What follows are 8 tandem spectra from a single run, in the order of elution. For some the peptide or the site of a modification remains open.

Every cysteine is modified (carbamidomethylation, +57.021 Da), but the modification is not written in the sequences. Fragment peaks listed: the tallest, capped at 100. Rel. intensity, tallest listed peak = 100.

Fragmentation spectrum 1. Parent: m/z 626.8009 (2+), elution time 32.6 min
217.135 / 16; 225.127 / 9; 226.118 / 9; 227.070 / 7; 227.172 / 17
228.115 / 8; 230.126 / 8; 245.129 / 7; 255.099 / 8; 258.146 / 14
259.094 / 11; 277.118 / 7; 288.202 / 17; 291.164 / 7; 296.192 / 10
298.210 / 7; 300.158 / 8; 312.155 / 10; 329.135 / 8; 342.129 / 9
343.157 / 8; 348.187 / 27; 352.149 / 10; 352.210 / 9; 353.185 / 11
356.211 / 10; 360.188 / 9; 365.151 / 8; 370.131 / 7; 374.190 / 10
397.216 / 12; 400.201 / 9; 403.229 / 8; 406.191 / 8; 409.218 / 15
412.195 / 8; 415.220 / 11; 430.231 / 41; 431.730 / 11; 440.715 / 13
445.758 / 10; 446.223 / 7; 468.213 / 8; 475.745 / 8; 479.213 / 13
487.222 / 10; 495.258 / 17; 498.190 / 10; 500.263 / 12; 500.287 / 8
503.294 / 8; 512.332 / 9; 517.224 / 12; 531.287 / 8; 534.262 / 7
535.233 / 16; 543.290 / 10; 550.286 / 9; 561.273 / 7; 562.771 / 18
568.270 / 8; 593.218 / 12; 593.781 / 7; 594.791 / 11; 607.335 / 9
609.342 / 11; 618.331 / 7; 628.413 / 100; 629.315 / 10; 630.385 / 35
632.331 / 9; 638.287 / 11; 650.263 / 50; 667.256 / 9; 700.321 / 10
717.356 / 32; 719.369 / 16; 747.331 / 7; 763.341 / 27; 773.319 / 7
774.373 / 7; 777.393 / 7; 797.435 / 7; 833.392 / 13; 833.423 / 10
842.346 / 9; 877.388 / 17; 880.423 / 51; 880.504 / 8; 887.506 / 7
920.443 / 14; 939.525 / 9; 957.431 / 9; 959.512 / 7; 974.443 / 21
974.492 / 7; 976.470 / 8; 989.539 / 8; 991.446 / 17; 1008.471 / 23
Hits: {"MLQYGEQN(deam)IR": "very high"}
Mass error: -3.6 ppm; Backbone bonds with an ion: 7 of 9
Identified fragments: 217.135: a2, 245.129: b2, 288.202: y2, 403.229: y3, 440.715: y7++, 531.287: y4, 561.273: y9++, 700.321: y6-NH3, 717.356: y6, 880.423: y7, 991.446: y8-NH3, 1008.471: y8

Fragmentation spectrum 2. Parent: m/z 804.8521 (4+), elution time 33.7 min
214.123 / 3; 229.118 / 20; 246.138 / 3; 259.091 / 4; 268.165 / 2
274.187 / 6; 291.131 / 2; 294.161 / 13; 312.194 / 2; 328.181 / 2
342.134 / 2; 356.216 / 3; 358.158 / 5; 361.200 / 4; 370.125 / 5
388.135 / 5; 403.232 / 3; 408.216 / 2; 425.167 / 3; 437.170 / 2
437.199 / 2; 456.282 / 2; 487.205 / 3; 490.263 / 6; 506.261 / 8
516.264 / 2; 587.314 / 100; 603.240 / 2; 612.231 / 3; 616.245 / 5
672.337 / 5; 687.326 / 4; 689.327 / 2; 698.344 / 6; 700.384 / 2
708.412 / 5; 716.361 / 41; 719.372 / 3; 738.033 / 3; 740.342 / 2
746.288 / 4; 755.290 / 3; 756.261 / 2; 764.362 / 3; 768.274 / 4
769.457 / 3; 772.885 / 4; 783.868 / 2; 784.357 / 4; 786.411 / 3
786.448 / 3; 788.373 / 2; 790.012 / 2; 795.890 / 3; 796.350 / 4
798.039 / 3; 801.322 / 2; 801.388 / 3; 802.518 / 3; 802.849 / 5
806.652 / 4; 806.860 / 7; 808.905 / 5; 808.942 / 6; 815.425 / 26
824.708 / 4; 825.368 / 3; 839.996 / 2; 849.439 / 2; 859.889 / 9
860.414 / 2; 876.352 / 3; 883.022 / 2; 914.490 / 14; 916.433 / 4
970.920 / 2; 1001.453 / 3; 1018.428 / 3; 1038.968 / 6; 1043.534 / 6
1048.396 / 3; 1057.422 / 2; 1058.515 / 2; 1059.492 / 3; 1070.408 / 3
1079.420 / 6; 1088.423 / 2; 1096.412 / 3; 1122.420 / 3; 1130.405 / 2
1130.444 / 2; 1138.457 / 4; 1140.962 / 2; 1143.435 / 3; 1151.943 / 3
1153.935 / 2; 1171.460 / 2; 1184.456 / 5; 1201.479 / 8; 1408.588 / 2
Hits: {"VEEEEESSTVNEGDDKSGETEVVEPSEVR with a sodium ion in place of a proton (+21.982 Da); the site is not settled": "low"}
Identified fragments: 229.118: b2, 259.091: internal-EE, 274.187: y2, 294.161: y5++, 358.158: b3, 370.125: internal-EEE-H2O, 388.135: internal-EEE, 403.232: y3, 408.216: y7++, 487.205: b4, 490.263: y4, 587.314: y5, 616.245: b5, 698.344: y6-H2O, 716.361: y6, 815.425: y7, 824.708: y23+++, 914.490: y8, 1043.534: y9, 1143.435: b21-NH3++, 1151.943: b21++, 1201.479: b22++

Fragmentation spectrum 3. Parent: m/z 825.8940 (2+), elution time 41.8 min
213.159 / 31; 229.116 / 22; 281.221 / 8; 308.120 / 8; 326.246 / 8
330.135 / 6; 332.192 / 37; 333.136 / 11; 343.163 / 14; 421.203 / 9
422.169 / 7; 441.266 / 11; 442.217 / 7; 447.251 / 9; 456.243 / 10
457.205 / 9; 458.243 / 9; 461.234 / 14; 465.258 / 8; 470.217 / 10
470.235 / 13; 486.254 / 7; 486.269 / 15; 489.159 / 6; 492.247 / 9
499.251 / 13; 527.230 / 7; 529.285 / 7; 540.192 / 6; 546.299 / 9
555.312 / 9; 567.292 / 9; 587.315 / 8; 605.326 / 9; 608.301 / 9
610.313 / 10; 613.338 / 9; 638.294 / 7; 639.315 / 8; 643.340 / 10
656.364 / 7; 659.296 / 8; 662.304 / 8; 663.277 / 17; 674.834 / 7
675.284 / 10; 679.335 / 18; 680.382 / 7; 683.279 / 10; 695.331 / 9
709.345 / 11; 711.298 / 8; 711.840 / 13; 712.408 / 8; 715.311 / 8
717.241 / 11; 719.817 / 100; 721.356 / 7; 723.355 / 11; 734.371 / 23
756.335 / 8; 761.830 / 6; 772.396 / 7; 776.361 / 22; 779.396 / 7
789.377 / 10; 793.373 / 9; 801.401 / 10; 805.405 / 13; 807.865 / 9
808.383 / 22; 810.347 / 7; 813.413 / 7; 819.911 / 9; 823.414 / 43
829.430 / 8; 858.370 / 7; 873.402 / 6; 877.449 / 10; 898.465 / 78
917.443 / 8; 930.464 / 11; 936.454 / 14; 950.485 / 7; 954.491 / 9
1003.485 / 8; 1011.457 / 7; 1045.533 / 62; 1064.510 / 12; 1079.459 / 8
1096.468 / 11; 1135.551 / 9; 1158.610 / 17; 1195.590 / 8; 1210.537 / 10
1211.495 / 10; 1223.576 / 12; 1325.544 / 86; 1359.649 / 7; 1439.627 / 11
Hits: {"VLLNN(deam)CQEAFEGAGK": "moderate", "VLLN(deam)NCQEAFEGAGK": "very low"}
The site of the modification is ambiguous.
Identified fragments (top candidate): 213.159: b2, 326.246: b3, 332.192: y4, 343.163: internal-LNN(deam), 456.243: internal-LLNN(deam), 461.234: y5, 555.312: b5, 608.301: y6, 662.304: y7-NH3, 663.277: y12++, 679.335: y7, 711.298: y13-NH3++, 719.817: y13++, 776.361: y14++, 808.383: y8, 1096.468: y10, 1211.495: y11, 1325.544: y12

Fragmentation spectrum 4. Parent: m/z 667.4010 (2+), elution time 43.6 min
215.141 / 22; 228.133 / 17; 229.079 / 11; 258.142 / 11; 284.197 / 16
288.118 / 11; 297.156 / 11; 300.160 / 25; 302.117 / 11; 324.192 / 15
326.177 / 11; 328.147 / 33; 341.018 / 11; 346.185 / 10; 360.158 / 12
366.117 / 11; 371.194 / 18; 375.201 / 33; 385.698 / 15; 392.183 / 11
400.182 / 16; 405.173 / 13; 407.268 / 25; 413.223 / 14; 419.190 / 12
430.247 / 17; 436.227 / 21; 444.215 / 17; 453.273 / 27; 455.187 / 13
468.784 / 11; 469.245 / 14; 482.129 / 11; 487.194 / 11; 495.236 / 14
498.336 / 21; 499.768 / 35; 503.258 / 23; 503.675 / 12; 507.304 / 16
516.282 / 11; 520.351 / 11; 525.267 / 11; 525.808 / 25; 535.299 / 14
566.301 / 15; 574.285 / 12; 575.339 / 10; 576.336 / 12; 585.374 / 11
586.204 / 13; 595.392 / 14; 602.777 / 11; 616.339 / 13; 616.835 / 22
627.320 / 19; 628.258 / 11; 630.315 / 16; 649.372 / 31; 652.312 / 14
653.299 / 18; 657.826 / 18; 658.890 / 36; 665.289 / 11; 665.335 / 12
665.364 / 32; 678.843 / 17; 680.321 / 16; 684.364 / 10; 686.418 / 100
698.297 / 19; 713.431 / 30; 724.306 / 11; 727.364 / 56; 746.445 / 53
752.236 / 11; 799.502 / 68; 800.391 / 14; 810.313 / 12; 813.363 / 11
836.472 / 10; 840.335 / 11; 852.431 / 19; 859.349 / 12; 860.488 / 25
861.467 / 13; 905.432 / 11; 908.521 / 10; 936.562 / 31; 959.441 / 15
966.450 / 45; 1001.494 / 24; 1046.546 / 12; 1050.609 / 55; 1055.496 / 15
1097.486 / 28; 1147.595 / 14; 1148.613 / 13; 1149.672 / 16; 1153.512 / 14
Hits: {"ALVNHLTSPLLR": "very high"}
Mass error: -0.2 ppm; Backbone bonds with an ion: 7 of 11
Identified fragments: 284.197: b3, 468.784: y8++, 498.336: y4, 507.304: a5, 525.808: y9++, 535.299: b5, 575.339: y10++, 585.374: y5, 658.890: p-NH3++, 686.418: y6, 799.502: y7, 936.562: y8, 1050.609: y9, 1149.672: y10

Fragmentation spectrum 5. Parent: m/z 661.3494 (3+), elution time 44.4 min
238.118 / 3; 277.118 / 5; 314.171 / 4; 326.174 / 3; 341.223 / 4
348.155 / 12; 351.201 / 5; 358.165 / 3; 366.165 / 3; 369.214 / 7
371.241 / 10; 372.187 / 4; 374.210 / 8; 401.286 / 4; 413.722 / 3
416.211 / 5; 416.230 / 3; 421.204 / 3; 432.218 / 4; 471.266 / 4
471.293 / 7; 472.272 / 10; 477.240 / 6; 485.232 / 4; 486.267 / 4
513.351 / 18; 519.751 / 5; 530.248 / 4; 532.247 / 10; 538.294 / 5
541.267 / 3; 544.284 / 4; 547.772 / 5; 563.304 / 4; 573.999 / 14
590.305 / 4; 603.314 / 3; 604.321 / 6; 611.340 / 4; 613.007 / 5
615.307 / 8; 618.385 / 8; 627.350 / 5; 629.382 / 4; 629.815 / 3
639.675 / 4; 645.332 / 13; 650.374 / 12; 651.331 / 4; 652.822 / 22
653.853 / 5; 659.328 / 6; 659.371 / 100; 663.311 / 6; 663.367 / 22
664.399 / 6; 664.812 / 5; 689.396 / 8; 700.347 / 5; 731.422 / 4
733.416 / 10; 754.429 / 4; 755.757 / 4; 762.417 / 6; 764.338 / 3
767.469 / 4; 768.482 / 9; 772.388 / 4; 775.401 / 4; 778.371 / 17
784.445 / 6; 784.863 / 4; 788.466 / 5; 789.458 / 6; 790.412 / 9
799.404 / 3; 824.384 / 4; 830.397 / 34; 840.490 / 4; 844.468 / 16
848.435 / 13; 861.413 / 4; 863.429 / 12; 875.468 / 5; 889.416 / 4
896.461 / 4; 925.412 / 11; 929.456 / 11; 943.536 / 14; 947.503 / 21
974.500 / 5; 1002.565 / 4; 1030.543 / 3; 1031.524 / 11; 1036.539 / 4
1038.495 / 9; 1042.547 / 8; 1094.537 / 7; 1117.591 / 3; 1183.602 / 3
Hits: {"IRPYVSQVLM(ox)YEDPVR selected as M+1": "high"}
Backbone bonds with an ion: 8 of 15
Identified fragments: 371.241: y3, 472.272: b8++, 486.267: y4, 519.751: y8++, 615.307: y5, 629.382: b5, 639.675: p-CH4SO+++, 778.371: y6, 844.468: b7, 861.413: y7-CH4SO, 925.412: y7, 943.536: b8, 974.500: y8-CH4SO, 1038.495: y8

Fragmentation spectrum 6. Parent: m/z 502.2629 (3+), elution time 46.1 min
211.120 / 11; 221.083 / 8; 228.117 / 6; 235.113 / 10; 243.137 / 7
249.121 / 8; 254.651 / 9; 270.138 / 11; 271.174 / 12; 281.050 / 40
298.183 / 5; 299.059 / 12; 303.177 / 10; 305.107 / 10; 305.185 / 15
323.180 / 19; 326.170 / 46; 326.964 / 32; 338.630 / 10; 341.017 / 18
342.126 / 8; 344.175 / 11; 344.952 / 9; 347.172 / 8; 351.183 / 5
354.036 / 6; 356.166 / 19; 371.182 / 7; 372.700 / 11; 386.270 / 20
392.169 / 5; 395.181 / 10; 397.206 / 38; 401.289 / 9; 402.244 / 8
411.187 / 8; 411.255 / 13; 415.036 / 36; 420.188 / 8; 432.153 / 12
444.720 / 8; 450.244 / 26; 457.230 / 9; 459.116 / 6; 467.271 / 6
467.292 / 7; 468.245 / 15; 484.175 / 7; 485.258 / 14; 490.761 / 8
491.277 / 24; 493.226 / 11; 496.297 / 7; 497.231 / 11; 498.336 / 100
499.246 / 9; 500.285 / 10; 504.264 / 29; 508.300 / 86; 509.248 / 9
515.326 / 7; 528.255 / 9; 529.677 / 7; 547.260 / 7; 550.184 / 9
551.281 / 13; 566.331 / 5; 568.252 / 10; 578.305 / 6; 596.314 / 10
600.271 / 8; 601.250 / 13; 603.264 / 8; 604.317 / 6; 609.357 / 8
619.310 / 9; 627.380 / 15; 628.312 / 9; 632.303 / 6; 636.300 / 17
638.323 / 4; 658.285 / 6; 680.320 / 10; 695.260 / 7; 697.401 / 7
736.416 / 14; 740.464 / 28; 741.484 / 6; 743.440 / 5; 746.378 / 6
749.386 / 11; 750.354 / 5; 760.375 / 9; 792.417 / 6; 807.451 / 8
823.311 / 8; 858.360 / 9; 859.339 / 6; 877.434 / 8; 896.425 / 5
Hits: {"(+26)-IDAAATEALDPHVR": "low"}
Identified fragments: 254.651: y4++, 326.170: b3, 397.206: b4, 468.245: b5, 491.277: y4-NH3, 508.300: y4, 551.281: b6-H2O, 680.320: b7-H2O, 736.416: y6, 807.451: y7

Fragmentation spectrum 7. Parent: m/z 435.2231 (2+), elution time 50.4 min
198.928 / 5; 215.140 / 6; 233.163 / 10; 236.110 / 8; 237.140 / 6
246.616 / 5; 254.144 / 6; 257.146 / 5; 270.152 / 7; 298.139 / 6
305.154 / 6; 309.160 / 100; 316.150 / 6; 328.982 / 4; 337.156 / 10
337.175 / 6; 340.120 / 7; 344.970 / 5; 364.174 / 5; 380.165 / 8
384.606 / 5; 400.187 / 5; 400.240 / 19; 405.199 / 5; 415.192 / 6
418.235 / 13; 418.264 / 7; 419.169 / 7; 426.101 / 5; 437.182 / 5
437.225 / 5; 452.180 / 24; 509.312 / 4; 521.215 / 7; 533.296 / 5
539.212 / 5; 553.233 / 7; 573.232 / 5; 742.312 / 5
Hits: {"(+26)-FYDSIAK": "moderate"}
Identified fragments: 298.139: internal-DSI-H2O, 309.160: a2, 316.150: internal-DSI, 337.156: b2, 418.264: y4, 452.180: b3, 533.296: y5, 539.212: b4

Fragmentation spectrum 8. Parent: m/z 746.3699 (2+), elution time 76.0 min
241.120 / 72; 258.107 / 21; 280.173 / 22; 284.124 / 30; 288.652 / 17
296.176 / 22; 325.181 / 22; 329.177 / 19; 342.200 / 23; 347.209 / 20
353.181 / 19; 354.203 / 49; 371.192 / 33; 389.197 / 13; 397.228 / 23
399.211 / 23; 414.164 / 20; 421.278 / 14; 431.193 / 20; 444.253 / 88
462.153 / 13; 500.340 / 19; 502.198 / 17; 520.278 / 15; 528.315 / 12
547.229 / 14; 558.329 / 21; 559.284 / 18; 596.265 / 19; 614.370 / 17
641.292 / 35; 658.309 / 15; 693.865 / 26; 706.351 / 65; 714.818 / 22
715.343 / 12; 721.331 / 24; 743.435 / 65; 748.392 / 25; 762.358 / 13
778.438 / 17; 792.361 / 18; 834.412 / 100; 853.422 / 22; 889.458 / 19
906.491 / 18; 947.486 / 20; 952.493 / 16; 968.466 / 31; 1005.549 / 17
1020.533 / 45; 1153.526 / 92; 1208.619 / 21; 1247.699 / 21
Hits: {"(+26)-QEFNLLCDWIK": "high"}
Mass error: +1.6 ppm; Backbone bonds with an ion: 5 of 10
Identified fragments: 284.124: b2, 414.164: b3-NH3, 431.193: b3, 641.292: b5-NH3, 658.309: b5, 721.331: y5, 834.412: y6, 947.486: y7, 1208.619: y9

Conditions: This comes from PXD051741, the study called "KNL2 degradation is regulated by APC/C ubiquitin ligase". Sample: Arabidopsis thaliana. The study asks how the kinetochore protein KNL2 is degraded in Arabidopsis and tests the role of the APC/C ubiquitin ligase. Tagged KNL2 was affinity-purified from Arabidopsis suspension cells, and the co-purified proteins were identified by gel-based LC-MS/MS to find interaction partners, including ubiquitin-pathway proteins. Conditions of this sample: extract: IgG bead affinity purification, in-gel tryptic digest. The proteins underwent trypsin digestion. Measured on maXis.